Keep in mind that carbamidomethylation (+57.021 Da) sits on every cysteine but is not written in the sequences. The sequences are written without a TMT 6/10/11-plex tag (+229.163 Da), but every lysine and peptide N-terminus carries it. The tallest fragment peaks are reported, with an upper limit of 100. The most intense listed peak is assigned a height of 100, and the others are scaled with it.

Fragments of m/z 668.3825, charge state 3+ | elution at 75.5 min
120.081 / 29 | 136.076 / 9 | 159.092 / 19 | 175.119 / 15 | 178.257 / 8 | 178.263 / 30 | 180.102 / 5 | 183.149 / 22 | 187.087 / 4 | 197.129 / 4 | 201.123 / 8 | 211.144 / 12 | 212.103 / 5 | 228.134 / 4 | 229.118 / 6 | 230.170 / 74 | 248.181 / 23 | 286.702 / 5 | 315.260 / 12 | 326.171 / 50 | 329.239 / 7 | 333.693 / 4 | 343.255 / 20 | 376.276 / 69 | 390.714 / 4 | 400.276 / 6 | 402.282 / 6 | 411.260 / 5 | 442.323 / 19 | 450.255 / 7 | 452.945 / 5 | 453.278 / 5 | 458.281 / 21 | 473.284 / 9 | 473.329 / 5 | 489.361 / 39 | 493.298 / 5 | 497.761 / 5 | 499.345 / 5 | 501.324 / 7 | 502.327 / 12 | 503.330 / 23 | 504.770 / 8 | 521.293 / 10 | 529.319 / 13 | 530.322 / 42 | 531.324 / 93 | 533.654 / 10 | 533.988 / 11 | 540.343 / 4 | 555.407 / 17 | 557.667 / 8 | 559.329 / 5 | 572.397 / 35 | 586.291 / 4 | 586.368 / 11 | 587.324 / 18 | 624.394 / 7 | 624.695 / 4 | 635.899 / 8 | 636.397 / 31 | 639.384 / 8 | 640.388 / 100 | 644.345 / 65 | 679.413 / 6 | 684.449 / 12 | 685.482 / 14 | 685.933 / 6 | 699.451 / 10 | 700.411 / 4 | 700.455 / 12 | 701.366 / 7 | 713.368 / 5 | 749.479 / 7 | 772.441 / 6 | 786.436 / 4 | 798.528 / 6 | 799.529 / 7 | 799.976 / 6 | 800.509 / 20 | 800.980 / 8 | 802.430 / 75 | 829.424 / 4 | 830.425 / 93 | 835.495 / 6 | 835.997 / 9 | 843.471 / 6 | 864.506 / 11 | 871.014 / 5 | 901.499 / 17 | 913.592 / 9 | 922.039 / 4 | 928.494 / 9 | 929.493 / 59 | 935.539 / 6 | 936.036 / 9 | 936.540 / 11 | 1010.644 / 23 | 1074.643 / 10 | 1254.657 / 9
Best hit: LDEGWVPLDIM[Oxidation]IK - very high, 99%
Modifications: oxidation on M11
Theoretical neutral mass: 2002.1215 Da
Precursor mass error: +2.1 ppm
Matched intensity: 49%
Bonds covered: 11 of 12
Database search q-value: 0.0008
Protein match: Lupus La protein homolog (Ssb, G3GU92)
Position in protein: 42-54
Organism: Cricetulus griseus
Precursor neutral mass: 2002.126 Da
Order taken from the database: P7-L8
Annotation: b5 = 830.425, a5 = 802.430, whole tag = 230.170, y1 = 376.276, b4 = 644.345, b6 = 929.493, PLD internal = 326.171, y2 = 489.361, y3-CH4SO = 572.397, y3 = 636.397, y7-CH4SO = 1010.644, b2 = 458.281, y5-CH4SO = 800.509, b1 = 343.255, imm W = 159.092, b3 = 587.324, a6 = 901.499, y4-CH4SO = 685.482, a1 = 315.260, y5 = 864.506, y7 = 1074.643, b9 = 1254.657, y6-CH4SO = 913.592, y4 = 749.479, a3 = 559.329, PLDIM[Oxidation] internal = 586.291

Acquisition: Material from Cricetulus griseus was analysed. Sample details: tmt channels: CHO-K1-IgG cells, CHL-YN-IgG cells, lung tissue (triplicates); fraction: 12. Protein cleavage by trypsin. The instrument was Orbitrap Fusion Lumos, and the fragmentation method was HCD.